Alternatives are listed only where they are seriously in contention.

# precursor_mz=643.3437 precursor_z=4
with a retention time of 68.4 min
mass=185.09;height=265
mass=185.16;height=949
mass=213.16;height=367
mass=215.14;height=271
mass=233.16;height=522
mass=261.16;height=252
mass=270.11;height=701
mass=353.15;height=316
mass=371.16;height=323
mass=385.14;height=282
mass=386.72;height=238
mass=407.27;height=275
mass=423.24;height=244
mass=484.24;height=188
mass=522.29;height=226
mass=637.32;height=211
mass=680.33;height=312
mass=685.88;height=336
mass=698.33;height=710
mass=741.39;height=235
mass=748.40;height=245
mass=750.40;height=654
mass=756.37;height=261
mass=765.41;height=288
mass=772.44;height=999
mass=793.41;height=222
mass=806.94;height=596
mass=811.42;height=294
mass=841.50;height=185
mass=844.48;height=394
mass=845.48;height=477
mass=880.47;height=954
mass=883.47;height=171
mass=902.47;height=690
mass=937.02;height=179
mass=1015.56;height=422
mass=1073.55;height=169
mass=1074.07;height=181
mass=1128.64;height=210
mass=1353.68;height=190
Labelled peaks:
y3	407.27
y4	522.29
y5	637.32
y6	765.41
y7	902.47
y8	1015.56
y9	1128.64
y11++	685.88
y12++	750.40
y13++	806.94
y14++	880.47
y15++	937.02
y18++	1073.55
y19+++	748.40
b2	213.16
b7	698.33
b8	811.42
y12-H2O++	741.39
b7-H2O	680.33
b8-H2O	793.41
a2	185.16
int TI	215.14
int IF-CO	233.16
int IF	261.16
int DPG	270.11
int PGDT	371.16
int DPGD	385.14
int PGDTI	484.24
Rank 1: IVDPGDTIFLENQLIHKDDFIK
P(correct): 0.99
Competing matches: none in contention
Mods: none; Molecular formula: C118H184N28O36; Share of listed intensity explained: 74%; Bonds covered: 15 of 21; Measured neutral mass: 2569.346 Da; Stretches of unproven order: I1-V2, G5-T7, N12-Q13, F20-K22

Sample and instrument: The sample derives from Maribacter sp. MAR_2009_72. Peptides were generated by digestion with trypsin. MS2 spectra: HCD, acquired on Q Exactive HF.